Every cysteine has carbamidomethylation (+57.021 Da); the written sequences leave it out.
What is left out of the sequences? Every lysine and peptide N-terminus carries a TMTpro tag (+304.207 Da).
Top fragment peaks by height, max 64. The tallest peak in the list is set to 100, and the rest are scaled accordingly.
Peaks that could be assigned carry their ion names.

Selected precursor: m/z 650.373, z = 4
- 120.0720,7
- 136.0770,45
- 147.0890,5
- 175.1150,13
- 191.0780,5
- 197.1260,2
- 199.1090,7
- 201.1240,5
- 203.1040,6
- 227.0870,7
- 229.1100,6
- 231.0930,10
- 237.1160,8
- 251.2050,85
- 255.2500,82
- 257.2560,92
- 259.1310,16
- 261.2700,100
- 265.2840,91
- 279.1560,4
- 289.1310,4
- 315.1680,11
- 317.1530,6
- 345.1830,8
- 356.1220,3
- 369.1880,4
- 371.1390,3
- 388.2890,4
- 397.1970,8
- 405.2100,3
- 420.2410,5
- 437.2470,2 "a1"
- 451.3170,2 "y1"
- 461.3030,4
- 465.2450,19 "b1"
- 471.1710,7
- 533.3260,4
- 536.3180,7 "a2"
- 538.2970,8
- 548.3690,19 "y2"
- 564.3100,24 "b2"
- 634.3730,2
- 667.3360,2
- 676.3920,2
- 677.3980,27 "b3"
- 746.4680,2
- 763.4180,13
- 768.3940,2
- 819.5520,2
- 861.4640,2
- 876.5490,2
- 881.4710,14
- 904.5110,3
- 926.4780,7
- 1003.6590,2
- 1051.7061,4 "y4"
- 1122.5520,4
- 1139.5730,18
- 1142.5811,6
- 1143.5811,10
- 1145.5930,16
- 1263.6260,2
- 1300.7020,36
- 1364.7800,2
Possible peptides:
  CVLPEEDSAELAKPK (prob. 0.90)
Modifications: only the fixed ones; Chemical formula: C96[13C]21H195N21[15N]6O35S; Monoisotopic mass: 2597.4556 Da; Cleavages seen: 6 of 14; Observed mass: 2597.463 Da
Apparently also in the isolation window: DLTEYLSR (2+, m/z 650.86): b2 533.3260, y4 538.2970, b3 634.3730, y5 667.3360, y7 881.4710, b5 926.4780

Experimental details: The specimen is from Cricetulus griseus. For digestion, trypsin was used. Note that the instrument was timsTOF Pro.